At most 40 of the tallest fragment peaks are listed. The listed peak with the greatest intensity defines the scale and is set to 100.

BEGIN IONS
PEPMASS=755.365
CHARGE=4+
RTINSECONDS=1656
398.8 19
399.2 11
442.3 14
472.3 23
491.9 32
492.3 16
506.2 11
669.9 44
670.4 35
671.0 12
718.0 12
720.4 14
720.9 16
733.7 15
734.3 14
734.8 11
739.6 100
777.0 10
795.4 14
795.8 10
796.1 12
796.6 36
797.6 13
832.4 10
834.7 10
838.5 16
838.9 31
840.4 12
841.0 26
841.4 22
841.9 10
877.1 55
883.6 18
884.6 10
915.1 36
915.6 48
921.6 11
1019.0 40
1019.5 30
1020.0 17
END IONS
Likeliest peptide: M(+15.99)KDN(+0.98)EEREQSSDLTPSGDVSPVKPLSR, probability 75%; or M(+15.99)KDNEEREQ(+0.98)SSDLTPSGDVSPVKPLSR, probability 10%
The peaks do not settle the modification site.
From protein: Microprocessor complex subunit DGCR8 (DGCR8, Q8WYQ5); Organism: Homo sapiens; Precursor neutral mass: 3017.431 Da
Fragment annotation under the best match: y(7)²⁺ 398.8, y(8)²⁺ 442.3, y(4) 472.3, y(9)²⁺ 491.9, b(4) 506.2, y(13)²⁺ 669.9, y(14)²⁺ 720.4, y(15)²⁺ 777.0, y(22)³⁺ 795.8, y(7) 796.6, y(7) iso1 797.6, y(16)²⁺ 834.7, y(23)³⁺ 838.9, b(14)²⁺ 841.0, y(24)³⁺ 877.1, y(8) 883.6, y(8) iso1 884.6, y(25)³⁺ 915.1, y(18)²⁺ 921.6, b(18)²⁺ 1019.0

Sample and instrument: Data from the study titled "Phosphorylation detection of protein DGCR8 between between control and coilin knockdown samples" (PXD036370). Species: Homo sapiens. Recorded for this sample: material: DGCR8 protein gel band; genotype: coilin knockdown; extract: in-gel tryptic digest. Enzymatic digestion was performed using trypsin. The mass spectrometer used was Orbitrap Fusion, with CID as the fragmentation method. Fragments were measured at unit resolution, so match them within 0.5 m/z.